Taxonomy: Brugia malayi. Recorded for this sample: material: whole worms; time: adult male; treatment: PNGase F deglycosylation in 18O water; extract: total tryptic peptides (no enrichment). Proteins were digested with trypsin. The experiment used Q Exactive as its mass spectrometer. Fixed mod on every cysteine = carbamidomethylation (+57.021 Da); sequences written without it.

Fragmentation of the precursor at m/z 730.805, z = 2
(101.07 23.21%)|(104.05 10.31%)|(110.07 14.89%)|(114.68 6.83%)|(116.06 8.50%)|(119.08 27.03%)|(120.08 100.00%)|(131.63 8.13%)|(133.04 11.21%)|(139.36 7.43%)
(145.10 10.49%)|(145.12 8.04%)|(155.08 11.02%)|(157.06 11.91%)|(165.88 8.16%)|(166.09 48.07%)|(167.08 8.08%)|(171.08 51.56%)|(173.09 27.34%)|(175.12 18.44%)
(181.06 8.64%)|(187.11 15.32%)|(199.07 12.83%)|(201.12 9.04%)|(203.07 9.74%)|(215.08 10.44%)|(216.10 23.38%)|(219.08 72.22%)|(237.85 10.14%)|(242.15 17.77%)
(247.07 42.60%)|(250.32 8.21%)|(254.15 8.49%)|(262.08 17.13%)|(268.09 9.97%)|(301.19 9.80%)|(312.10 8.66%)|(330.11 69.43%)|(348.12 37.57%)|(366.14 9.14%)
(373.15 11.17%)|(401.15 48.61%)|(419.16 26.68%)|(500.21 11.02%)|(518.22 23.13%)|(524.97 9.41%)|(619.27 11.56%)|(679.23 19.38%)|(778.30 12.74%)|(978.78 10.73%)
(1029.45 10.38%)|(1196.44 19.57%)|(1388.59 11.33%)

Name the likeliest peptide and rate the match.
DMTAVTCSQSDVF [0.99]

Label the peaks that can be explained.
101.07 [imm Q], 104.05 [imm M], 120.08 [imm F], 133.04 [imm C(cam)], 145.10 [int TA-CO], 155.08 [int TA-H2O], 166.09 [y1], 173.09 [int TA], 201.12 [int VT], 203.07 [int SD], 216.10 [int SQ], 219.08 [a2], 247.07 [b2], 262.08 [int TC], 330.11 [b3-H2O], 348.12 [b3], 401.15 [b4-H2O], 419.16 [b4], 500.21 [b5-H2O], 518.22 [b5], 619.27 [b6], 1196.44 [b11]

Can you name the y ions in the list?
y1.

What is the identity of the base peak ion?
The ion imm F accounts for m/z 120.08: the immonium ion of phenylalanine.